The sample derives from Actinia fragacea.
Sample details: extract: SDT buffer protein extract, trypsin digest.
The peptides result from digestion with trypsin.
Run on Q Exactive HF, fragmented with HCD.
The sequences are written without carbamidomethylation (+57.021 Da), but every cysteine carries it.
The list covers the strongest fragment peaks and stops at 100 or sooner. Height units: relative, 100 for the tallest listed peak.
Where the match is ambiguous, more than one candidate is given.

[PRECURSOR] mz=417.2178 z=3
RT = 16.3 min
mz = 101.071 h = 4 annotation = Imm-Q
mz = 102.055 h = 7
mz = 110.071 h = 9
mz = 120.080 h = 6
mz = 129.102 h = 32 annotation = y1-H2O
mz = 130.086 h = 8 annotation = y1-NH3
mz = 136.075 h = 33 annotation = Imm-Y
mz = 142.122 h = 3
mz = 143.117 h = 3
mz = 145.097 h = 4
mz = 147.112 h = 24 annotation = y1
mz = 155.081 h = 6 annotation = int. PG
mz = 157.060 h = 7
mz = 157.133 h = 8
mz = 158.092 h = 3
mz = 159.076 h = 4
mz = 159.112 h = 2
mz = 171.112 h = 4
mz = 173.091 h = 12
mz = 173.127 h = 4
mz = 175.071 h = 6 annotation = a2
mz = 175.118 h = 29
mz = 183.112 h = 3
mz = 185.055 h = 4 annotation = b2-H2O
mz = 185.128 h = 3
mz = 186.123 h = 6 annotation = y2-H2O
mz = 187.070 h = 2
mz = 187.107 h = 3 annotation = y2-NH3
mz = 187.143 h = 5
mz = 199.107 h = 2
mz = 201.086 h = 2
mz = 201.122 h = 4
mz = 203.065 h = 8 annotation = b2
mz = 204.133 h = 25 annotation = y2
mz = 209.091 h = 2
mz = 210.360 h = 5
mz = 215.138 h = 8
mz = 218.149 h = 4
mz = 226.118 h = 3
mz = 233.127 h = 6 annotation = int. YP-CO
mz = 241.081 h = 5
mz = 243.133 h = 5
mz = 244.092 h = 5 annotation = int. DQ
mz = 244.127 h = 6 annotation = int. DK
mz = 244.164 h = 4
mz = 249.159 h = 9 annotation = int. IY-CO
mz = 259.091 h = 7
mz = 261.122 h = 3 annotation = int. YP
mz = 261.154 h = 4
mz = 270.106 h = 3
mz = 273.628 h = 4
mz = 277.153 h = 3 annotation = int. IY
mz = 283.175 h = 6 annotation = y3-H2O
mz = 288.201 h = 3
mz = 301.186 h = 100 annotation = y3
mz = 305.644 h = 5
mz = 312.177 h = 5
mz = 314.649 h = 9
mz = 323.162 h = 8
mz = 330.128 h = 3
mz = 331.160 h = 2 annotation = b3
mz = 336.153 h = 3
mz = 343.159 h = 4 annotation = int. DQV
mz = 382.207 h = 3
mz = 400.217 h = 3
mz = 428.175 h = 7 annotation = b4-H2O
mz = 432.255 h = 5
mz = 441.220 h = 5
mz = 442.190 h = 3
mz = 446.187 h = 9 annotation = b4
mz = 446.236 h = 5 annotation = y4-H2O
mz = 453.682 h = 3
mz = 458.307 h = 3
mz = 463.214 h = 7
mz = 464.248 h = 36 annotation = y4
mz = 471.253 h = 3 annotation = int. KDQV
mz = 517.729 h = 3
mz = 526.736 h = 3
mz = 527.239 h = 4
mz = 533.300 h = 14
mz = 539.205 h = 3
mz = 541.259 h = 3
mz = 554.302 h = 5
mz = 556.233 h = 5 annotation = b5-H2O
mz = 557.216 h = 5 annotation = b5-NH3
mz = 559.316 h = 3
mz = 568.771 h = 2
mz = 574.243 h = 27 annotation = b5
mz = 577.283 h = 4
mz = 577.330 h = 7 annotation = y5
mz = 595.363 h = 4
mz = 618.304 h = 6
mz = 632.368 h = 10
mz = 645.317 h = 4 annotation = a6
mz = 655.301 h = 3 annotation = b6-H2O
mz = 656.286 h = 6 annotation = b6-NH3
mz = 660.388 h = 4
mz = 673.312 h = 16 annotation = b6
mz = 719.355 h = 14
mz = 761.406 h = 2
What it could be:
1. SDKDQVIYPGK (99%)
Modified residues: none
Theoretical neutral mass: 1248.6350 Da
Matched intensity: 57%
Bond coverage: 9 of 10
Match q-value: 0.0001
Protein: Alanine--glyoxylate aminotransferase (LOC116301113, A0A6P8IH56)
Termini: one end was not made by the enzyme